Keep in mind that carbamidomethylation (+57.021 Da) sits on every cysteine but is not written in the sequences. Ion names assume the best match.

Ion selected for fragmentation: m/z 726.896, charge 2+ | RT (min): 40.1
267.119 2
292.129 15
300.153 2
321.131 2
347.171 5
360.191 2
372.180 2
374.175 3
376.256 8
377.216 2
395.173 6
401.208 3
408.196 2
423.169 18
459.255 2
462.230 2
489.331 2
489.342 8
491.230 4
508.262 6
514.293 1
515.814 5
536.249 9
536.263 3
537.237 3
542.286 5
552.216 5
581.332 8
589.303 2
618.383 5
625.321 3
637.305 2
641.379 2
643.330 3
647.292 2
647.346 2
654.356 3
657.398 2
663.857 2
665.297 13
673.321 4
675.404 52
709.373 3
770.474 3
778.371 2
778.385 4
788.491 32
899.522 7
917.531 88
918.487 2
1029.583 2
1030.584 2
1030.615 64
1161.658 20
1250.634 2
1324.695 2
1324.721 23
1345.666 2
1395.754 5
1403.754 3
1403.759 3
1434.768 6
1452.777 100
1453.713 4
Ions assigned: 376.256 = y3, 489.342 = y4, 618.383 = y5, 675.404 = y6, 788.491 = y7, 917.531 = y8, 1030.615 = y9, 515.814 = y9^2, 1161.658 = y10, 581.332 = y10^2, 1324.721 = y11, 1395.754 = y12, 292.129 = b3, 423.169 = b4, 536.249 = b5, 665.297 = b6, 778.385 = b7, 657.398 = y6-H2O, 770.474 = y7-H2O, 899.522 = y8-H2O, 654.356 = y11-NH3^2, 647.292 = b6-H2O, 395.173 = a4, 508.262 = a5, 637.305 = a6, 1452.777 = precursor, 374.175 = int MIE, 408.196 = int YMI, 537.237 = int YMIE
Interpretation: GAYMIEIGEITKK
Chance of being right: 99%
Calculated monoisotopic mass: 1451.7694 Da
Share of listed intensity explained: 85%
Bond coverage: 10 of 12
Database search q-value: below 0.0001
Neutral mass: 1451.777 Da

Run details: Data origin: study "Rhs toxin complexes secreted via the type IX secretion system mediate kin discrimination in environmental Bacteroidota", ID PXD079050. organism=Chryseobacterium nematophagum. Conditions of this sample: material: culture supernatant (secreted proteins); genotype: wild type; time: overnight culture; extract: TCA precipitation. The proteins underwent trypsin digestion. Tandem mass spectra were obtained on timsTOF HT.